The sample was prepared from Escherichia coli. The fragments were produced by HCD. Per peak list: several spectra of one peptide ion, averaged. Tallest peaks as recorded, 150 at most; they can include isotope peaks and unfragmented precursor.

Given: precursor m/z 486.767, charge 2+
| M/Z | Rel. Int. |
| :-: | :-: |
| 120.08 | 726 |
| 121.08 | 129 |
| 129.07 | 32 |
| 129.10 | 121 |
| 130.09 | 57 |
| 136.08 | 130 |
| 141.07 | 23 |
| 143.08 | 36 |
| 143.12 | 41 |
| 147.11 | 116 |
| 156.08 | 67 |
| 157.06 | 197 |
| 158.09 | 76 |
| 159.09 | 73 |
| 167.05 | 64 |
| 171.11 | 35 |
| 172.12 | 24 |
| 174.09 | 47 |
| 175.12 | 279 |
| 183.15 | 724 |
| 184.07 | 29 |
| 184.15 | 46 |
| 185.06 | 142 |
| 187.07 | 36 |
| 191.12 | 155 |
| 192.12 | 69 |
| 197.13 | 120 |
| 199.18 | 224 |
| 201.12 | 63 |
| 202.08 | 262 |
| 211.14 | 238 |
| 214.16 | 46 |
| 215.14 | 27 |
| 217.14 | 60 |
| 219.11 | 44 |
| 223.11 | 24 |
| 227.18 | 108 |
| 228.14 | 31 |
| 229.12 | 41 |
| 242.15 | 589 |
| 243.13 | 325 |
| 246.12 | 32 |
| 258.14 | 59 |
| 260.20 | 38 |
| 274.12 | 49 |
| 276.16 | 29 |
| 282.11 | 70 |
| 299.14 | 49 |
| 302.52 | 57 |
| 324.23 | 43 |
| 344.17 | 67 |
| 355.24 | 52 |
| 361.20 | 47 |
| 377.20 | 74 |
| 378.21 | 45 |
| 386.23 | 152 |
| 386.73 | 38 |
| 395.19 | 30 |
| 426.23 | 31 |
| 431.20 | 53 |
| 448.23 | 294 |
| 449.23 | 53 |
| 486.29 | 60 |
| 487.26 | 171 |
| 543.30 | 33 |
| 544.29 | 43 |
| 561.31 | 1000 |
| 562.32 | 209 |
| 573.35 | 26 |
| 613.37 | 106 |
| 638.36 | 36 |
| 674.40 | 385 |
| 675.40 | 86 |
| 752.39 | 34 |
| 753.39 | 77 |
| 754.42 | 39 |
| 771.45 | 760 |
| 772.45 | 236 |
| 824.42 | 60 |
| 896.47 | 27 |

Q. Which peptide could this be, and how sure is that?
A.
* SNPILSWR, 0.99

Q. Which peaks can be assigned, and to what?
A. y1-NH3 (158.09); immonium W (159.09); a2 (174.09); y1 (175.12); PI-CO internal (183.15); b2-H2O (184.07); PI-CO internal isotope (184.15); b2-NH3 (185.06); IL-CO internal (199.18); LS internal (201.12); b2 (202.08); PI internal (211.14); IL internal (227.18); SW-CO internal (246.12); SW internal (274.12); b3-NH3 (282.11); b3 (299.14); PIL internal (324.23); y2-NH3 (344.17); y2 (361.20); y6++ (386.23); y6++ isotope (386.73); b4-NH3 (395.19); y3-NH3 (431.20); y3 (448.23); y3 isotope (449.23); y4-H2O (543.30); y4-NH3 (544.29); y4 (561.31); y4 isotope (562.32); y5 (674.40); y5 isotope (675.40); y6-NH3 (754.42); y6 (771.45); y6 isotope (772.45)

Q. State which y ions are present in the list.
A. y1, y2, y3, y4, y5 and y6.

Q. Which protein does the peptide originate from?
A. Probable multidrug ABC transporter permease YbhS (ybhS, P0AFQ2), residues 2 to 9.